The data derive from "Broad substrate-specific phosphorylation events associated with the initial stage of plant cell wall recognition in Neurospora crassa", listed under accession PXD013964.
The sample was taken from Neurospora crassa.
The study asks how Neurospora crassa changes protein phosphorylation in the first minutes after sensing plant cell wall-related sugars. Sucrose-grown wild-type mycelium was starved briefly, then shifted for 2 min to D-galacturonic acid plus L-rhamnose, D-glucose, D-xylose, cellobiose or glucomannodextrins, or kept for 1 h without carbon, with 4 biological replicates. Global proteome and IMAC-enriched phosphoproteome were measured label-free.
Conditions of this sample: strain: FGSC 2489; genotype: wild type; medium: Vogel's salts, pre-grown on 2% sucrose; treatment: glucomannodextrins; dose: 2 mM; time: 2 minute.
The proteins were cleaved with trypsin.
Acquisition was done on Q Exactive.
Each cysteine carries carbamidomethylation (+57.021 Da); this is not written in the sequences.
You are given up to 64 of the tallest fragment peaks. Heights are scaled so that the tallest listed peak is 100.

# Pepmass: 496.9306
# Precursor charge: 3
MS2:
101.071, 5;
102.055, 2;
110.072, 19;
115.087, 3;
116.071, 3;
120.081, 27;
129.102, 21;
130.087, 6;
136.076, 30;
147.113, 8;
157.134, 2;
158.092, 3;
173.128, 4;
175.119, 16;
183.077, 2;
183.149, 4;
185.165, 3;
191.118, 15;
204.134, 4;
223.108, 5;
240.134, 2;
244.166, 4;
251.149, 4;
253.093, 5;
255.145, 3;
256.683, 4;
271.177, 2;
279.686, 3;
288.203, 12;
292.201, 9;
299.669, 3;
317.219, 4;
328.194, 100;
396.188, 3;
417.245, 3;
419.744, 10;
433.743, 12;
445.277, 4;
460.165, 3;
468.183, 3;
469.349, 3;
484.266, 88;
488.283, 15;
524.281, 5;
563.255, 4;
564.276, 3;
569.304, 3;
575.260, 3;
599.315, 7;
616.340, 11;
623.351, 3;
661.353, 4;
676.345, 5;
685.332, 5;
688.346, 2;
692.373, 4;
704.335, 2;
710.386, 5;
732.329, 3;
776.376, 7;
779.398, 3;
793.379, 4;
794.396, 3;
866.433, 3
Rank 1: KPPGGSVSYQAEIR (confident)
Modifications: none
Cleavages seen: 8 of 13
Protein: DNA-directed RNA polymerase subunit beta (NCU05120, Q7RYF4)
Position in protein: 276-289
Organism: Neurospora crassa
Observed mass: 1487.770 Da
Fragment ions: 101.071 -> Q immonium | 102.055 -> E immonium | 136.076 -> Y immonium | 158.092 -> y1-NH3 | 175.119 -> y1 | 271.177 -> y2-NH3 | 288.203 -> y2 | 299.669 -> y5-H2O++ | 396.188 -> int PPGGS | 417.245 -> y3 | 488.283 -> y4 | 524.281 -> b6 | 599.315 -> y5-NH3 | 616.340 -> y5 | 623.351 -> b7 | 692.373 -> b8-H2O | 710.386 -> b8 | 779.398 -> y6 | 866.433 -> y7